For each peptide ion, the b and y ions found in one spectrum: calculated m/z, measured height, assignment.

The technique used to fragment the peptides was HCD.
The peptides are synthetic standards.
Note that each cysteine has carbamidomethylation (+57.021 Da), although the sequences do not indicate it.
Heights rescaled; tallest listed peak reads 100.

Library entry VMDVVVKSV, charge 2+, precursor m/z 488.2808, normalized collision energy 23
-----
  118.086 (3) [y1]
  205.118 (11) [y2]
  231.116 (39) [b2]
  333.213 (18) [y3]
  346.143 (30) [b3]
  429.741 (2) [b8^2+]
  432.282 (18) [y4]
  438.747 (8) [y8^2+]
  445.212 (15) [b4]
  531.350 (32) [y5]
  544.280 (11) [b5]
  630.419 (18) [y6]
  643.348 (5) [b6]
  745.445 (100) [y7]
  771.443 (2) [b7]
  858.475 (5) [b8]
  876.486 (20) [y8]
-----

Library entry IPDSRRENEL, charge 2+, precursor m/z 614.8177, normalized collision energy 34
-----
  427.728 (5) [b7^2+]
  452.236 (73) [y7^2+]
  484.749 (3) [b8^2+]
  509.749 (14) [y8^2+]
  549.270 (13) [b9^2+]
  558.276 (100) [y9^2+]
  660.331 (2) [y5]
  1018.491 (2) [y8]
-----

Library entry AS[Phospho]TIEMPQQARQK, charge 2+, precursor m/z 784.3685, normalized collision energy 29
-----
  147.113 (1) [y1]
  275.171 (2) [y2]
  428.243 (7) [y7^2+]
  431.272 (4) [y3]
  493.764 (9) [y8^2+]
  502.310 (6) [y4]
  558.285 (6) [y9^2+]
  582.217 (1) [b5]
  614.827 (5) [y10^2+]
  630.368 (5) [y5]
  665.351 (4) [y11^2+]
  758.427 (5) [y6]
  855.480 (100) [y7]
  986.520 (31) [y8]
  1115.563 (25) [y9]
  1228.647 (4) [y10]
-----

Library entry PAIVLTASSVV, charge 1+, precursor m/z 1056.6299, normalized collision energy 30
-----
  169.097 (32) [b2]
  282.181 (79) [b3]
  381.250 (100) [b4]
  494.334 (48) [b5]
  595.381 (22) [b6]
  666.419 (19) [b7]
  753.451 (12) [b8]
  840.483 (8) [b9]
-----

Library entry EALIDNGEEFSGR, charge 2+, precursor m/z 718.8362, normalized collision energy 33
-----
  175.119 (4) [y1]
  201.087 (55) [b2]
  232.140 (5) [y2]
  314.171 (32) [b3]
  319.172 (11) [y3]
  427.255 (2) [b4]
  466.241 (13) [y4]
  562.254 (1) [y10^2+]
  595.283 (16) [y5]
  724.326 (6) [y6]
  781.348 (24) [y7]
  895.390 (41) [y8]
  1010.417 (100) [y9]
  1123.501 (41) [y10]
  1236.585 (8) [y11]
-----

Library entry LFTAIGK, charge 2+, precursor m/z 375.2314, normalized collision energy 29
-----
  147.113 (22) [y1]
  204.134 (100) [y2]
  261.160 (16) [b2]
  317.218 (64) [y3]
  362.207 (1) [b3]
  388.255 (27) [y4]
  433.245 (2) [b4]
  489.303 (100) [y5]
  636.372 (52) [y6]
-----

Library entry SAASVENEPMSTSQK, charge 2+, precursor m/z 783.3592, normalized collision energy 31
-----
  147.113 (5) [y1]
  159.076 (33) [b2]
  230.114 (19) [b3]
  275.171 (2) [y2]
  317.146 (16) [b4]
  362.203 (11) [y3]
  416.214 (3) [b5]
  463.251 (12) [y4]
  550.283 (18) [y5]
  681.324 (2) [y6]
  778.376 (100) [y7]
  788.342 (8) [b8]
  907.419 (17) [y8]
  1021.462 (33) [y9]
  1150.505 (55) [y10]
  1249.573 (16) [y11]
  1336.605 (10) [y12]
-----

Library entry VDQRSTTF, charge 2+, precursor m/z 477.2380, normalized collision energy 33
-----
  166.086 (97) [y1]
  215.103 (18) [b2]
  267.134 (27) [y2]
  499.262 (8) [b4]
  586.294 (7) [b5]
  611.315 (13) [y5]
  687.342 (32) [b6]
  739.373 (86) [y6]
  788.390 (38) [b7]
  854.400 (100) [y7]
-----

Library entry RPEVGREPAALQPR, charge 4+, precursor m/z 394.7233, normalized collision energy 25
-----
  136.589 (2) [y2^2+]
  175.119 (12) [y1]
  254.161 (4) [b2]
  257.161 (3) [y4^2+]
  272.172 (47) [y2]
  383.204 (12) [b3]
  400.230 (28) [y3]
  412.722 (18) [b7^2+]
  441.246 (3) [y8^2+]
  461.249 (8) [b8^2+]
  496.767 (34) [b9^2+]
  513.314 (12) [y4]
  519.296 (4) [y9^2+]
  532.286 (100) [b10^2+]
  547.807 (3) [y10^2+]
  584.352 (7) [y5]
  588.828 (33) [b11^2+]
  597.341 (9) [y11^2+]
  652.857 (2) [b12^2+]
-----

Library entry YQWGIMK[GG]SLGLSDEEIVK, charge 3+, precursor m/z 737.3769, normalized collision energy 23
-----
  147.113 (2) [y1]
  292.129 (28) [b2]
  410.208 (1) [y7^2+]
  478.208 (3) [b3]
  535.230 (2) [b4]
  551.803 (1) [y10^2+]
  554.766 (2) [b8^2+]
  611.308 (4) [b9^2+]
  617.350 (2) [y5]
  639.819 (2) [b10^2+]
  648.314 (9) [b5]
  696.361 (3) [b11^2+]
  716.388 (6) [y12^2+]
  732.377 (4) [y6]
  779.354 (4) [b6]
  781.908 (13) [y13^2+]
  819.409 (16) [y7]
  838.450 (3) [y14^2+]
  866.961 (26) [y15^2+]
  926.433 (2) [b15^2+]
  932.494 (4) [y8]
  960.001 (100) [y16^2+]
  989.515 (25) [y9]
  1102.599 (3) [y10]
  1189.631 (4) [y11]
-----

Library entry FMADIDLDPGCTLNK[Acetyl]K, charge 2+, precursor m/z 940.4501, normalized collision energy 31
-----
  279.116 (23) [b2]
  317.218 (7) [y2]
  350.153 (7) [b3]
  431.261 (13) [y3]
  465.180 (22) [b4]
  480.253 (2) [y8^2+]
  544.345 (7) [y4]
  578.264 (5) [b5]
  645.393 (8) [y5]
  693.291 (7) [b6]
  805.424 (4) [y6]
  862.445 (7) [y7]
  921.402 (1) [b8]
  959.498 (100) [y8]
  1074.525 (18) [y9]
  1187.609 (8) [y10]
  1302.636 (16) [y11]
  1415.720 (4) [y12]
  1530.747 (3) [y13]
  1601.784 (3) [y14]
-----

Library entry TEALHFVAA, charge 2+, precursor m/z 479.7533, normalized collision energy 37
-----
  161.092 (81) [y2]
  231.098 (76) [b2]
  276.642 (24) [b5^2+]
  302.135 (27) [b3]
  350.177 (21) [b6^2+]
  415.219 (10) [b4]
  544.288 (17) [y5]
  552.278 (100) [b5]
  657.372 (9) [y6]
  699.346 (67) [b6]
  798.414 (12) [b7]
-----

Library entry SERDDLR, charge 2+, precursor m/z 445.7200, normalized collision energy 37
-----
  175.119 (34) [y1]
  217.082 (9) [b2]
  288.203 (100) [y2]
  302.122 (1) [b5^2+]
  337.683 (5) [y5^2+]
  373.183 (5) [b3]
  403.230 (6) [y3]
  488.210 (12) [b4]
  518.257 (9) [y4]
  603.237 (68) [b5]
  716.321 (3) [b6]
-----